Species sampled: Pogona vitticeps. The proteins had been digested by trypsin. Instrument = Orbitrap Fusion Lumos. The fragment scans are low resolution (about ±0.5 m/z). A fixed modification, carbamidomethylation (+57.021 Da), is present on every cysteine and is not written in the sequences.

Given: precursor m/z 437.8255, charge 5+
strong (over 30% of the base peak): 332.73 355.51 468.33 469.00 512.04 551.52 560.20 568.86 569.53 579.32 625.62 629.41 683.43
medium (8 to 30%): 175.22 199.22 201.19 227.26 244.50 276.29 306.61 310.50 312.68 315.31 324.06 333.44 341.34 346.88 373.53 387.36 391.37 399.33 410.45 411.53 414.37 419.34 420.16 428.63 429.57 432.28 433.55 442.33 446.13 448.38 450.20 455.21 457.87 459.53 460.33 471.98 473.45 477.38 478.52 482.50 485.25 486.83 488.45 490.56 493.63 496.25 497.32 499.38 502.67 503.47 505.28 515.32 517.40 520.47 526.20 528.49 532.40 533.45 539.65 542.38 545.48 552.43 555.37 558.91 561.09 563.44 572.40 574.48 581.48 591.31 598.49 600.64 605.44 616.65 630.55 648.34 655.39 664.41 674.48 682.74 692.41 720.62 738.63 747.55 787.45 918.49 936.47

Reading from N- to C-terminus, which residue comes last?
It is arginine (R).

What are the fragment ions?
y1 175.22
y4 572.40
y5(2+) 355.51
y7(2+) 468.33
y8(2+) 512.04
y9(2+) 568.86
y12(2+) 747.55
b4 432.28
b5 579.32
b6 692.41
b8 936.47
b8(2+) 469.00
y10(2+) or b11(2+) 625.62

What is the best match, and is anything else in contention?
TSKDFIEDINSPEHIQRR (0.99)